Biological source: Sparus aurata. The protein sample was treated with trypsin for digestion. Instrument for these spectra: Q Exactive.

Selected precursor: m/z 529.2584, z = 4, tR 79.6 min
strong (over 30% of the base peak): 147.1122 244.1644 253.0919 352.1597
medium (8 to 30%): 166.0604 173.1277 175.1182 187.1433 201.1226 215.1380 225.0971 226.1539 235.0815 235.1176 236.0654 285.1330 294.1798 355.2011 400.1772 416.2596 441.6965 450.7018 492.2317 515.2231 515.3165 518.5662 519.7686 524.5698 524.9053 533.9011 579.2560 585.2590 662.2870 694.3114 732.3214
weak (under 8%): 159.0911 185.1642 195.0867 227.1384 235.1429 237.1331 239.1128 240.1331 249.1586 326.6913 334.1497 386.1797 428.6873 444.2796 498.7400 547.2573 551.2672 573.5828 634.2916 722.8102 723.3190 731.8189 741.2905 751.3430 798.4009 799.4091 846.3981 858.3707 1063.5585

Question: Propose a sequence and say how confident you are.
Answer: DHVYFHTLYNDGHATVPK [0.99]

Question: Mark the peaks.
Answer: 253.0919 b2+, 244.1644 y2+, 352.1597 b3+, 147.1122 y1+, 173.1277 TV-CO internal, 225.0971 a2+, 226.1539 y2-H2O+, 187.1433 TL-CO internal, 515.2231 b4+, 662.2870 b5+, 515.3165 y5+, 450.7018 b7++, 355.2011 y7++, 441.6965 b7-H2O++, 235.0815 b2-H2O+, 400.1772 b6++, 201.1226 TV internal, 215.1380 TL internal, 533.9011 b13+++, 285.1330 FH internal, 732.3214 b12++ 13C, 551.2672 y10++, 386.1797 FHT internal, 195.0867 GH internal, 731.8189 b12++, 249.1586 y5-H2O++, 326.6913 y6++, 722.8102 b12-H2O++, 334.1497 b3-H2O+, 634.2916 a5+, 444.2796 y4+, 227.1384 y2-NH3+, 237.1331 HV internal, 239.1128 HT internal